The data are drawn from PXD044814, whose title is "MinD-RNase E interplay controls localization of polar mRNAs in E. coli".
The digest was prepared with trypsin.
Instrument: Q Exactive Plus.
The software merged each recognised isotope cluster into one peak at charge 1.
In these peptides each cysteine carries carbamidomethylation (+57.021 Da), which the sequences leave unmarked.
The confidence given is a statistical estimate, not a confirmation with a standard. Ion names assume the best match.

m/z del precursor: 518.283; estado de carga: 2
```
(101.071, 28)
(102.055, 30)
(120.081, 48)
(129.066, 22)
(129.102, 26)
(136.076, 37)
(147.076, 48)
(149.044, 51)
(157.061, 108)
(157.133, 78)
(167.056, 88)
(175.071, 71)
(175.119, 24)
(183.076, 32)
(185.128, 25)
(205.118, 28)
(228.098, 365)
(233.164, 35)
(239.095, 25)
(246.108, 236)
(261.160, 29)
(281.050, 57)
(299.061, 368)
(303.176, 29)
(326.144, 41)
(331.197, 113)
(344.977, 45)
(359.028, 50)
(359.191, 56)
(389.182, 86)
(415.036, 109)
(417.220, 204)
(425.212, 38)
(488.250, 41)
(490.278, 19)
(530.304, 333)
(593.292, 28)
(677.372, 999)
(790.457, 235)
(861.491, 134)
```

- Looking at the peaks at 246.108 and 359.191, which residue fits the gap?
  Gap of 113.083 observed, consistent with residue mass 113.084 for leucine or isoleucine (L/I).

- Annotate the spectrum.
  internal AG-CO at 101.071, imm F at 120.081, internal AG at 129.066, a2 at 147.076, b2-H2O at 157.061, internal AI-CO at 157.133, b2 at 175.071, y1 at 175.119, internal AI at 185.128, b3-H2O at 228.098, internal IF-CO at 233.164, b3 at 246.108, internal IF at 261.160, y3 at 303.176, a4 at 331.197, b4 at 359.191, y4 at 417.220, b5-H2O at 488.250, y5 at 530.304, y6 at 677.372, y7 at 790.457, y8 at 861.491

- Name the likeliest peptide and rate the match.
  - SSAIFINAGR (confident)